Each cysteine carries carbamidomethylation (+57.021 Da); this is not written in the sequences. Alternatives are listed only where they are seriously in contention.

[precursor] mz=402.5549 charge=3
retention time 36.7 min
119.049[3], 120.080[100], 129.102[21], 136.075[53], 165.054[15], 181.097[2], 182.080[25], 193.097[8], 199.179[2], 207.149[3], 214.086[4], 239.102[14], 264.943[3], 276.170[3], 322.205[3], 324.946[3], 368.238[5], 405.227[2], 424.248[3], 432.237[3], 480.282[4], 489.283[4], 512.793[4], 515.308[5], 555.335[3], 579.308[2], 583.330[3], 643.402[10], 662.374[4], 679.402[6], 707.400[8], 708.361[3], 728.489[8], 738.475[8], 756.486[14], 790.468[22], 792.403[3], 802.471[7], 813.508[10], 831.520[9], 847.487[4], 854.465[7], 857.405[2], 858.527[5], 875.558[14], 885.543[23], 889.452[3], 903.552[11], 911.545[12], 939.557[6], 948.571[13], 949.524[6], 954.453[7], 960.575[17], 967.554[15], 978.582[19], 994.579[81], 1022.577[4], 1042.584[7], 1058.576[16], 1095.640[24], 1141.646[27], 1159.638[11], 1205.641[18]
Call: FM[Oxidation]RKFKIGY (almost certain, 99%)
Mods: oxidation on M2
Error: +0.2 ppm
Bonds covered: 7 of 8
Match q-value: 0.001
From protein: Neuropilin-1 (NRP1, O14786)
Protein positions: 511-519
Residues the ladder does not order: R3-K4
Peak labels: [(120.080, "immonium F"), (994.579, "y8-CH4SO"), (136.075, "immonium Y"), (182.080, "y1"), (790.468, "b6-CH4SO"), (1205.641, "precursor"), (960.575, "b8-CH4SO"), (1058.576, "y8"), (967.554, "b7"), (239.102, "y2"), (911.545, "y7"), (903.552, "b7-CH4SO"), (854.465, "b6"), (939.557, "a7"), (515.308, "b4-CH4SO"), (480.282, "y4"), (662.374, "b5-CH4SO"), (512.793, "b8²⁺"), (708.361, "b5-H2O"), (432.237, "int. M[Oxidation]RK"), (579.308, "b4")]

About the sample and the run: PMA-differentiated THP-1 cells infected with BCG-GFP; lysis, immunoprecipitation with W6/32 (HLA class I), acid elution, RP-HPLC cleanup into two pooled fractions (odd/even); nanoLC-MS/MS on Orbitrap Fusion Lumos, HCD, searched with no enzyme specificity. Enzyme field: none; sample not digested. Note that the instrument was Orbitrap Fusion Lumos.